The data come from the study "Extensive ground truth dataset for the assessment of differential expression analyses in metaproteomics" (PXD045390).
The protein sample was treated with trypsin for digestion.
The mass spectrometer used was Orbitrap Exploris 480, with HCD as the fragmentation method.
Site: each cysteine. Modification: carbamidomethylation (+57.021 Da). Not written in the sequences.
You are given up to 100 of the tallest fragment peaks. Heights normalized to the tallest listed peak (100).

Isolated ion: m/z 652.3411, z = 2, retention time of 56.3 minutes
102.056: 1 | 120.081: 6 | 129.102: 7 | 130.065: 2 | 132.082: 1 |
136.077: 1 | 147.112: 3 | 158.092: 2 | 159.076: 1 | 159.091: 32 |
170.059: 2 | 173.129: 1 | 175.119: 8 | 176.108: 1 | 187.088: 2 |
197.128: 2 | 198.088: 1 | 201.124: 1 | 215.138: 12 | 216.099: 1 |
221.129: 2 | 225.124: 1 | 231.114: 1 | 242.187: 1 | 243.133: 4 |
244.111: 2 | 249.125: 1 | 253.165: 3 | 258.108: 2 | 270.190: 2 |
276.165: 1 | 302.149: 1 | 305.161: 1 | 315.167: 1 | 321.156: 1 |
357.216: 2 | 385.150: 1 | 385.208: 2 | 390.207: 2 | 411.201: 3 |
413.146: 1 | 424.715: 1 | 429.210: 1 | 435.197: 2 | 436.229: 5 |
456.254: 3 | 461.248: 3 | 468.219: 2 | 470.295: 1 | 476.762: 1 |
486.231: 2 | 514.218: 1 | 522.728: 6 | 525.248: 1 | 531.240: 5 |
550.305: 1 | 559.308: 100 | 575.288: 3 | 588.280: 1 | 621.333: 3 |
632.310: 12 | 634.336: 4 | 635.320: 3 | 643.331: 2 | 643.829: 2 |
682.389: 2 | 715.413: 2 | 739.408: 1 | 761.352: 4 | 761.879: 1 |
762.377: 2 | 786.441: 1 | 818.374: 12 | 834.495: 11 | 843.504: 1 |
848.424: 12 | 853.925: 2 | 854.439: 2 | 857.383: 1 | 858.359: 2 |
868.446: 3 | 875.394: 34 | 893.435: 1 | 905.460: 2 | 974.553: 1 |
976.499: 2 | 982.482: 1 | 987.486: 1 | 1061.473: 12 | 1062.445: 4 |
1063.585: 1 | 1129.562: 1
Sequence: ADIRPSVEGGFR (99%)
Molecular formula: C56H90N18O18
Calculated mass: 1302.6680 Da
Intensity explained: 37%
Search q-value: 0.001
Measured neutral mass: 1302.668 Da
Stretches of unproven order: A1-D2, I3-R4, P5-V7, G9-F11
Ion assignments:
175.12  y1+
436.23  y4+
848.42  y8+
424.72  y8++
559.31  y10++
456.25  b4+
739.41  b7+
868.45  b8+
1129.56  b11+
158.09  y1-NH3+
305.16  y2-NH3+
550.31  y10-H2O++
159.08  a2+
643.33  prec-H2O++
643.83  prec-NH3++
102.06  E immonium
120.08  F immonium
Probable second peptide in the scan: ELWGGEGNANTR (2+, m/z 652.31): b2+ 243.13, y2+ 276.17, y3+ 390.21, b3+ 429.21, y4+ 461.25, b4+ 486.23, y5+ 575.29, y6+ 632.31, y7+ 761.35, y8+ 818.37, y9+ 875.39, y10+ 1061.47